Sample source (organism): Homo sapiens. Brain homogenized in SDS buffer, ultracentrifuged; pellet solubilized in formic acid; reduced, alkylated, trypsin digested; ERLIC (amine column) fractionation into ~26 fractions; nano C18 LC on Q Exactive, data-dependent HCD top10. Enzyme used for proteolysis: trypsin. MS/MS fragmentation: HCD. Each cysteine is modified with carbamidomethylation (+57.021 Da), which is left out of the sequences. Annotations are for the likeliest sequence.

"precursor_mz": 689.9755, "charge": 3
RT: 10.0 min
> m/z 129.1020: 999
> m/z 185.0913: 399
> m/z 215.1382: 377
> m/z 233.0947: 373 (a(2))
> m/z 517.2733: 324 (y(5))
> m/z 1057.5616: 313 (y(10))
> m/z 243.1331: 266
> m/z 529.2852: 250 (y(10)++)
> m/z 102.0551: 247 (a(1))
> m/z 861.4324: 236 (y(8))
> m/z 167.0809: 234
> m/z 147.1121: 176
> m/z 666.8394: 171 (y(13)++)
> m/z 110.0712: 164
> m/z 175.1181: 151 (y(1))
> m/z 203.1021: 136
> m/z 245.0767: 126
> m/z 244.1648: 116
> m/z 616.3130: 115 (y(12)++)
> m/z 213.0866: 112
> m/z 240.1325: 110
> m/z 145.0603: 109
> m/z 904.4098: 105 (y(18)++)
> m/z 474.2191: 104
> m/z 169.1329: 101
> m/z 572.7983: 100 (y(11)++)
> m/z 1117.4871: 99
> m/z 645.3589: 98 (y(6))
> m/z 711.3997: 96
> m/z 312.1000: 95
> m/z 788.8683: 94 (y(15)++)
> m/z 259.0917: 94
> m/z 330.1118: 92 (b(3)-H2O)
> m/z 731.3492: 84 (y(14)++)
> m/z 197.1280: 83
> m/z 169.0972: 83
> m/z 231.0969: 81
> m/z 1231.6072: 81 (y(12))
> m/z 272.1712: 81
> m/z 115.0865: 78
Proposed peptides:
1. EMSGSN[Deamidated]ETSSPVSEKPSASR	0.99
PTMs: deamidation on N6 | Intensity explained: 40% | Bonds covered: 11 of 19 | Species: Homo sapiens | Stretches of unproven order: E1-M2, S3-S5, P11-V12, S13-E14, P16-S19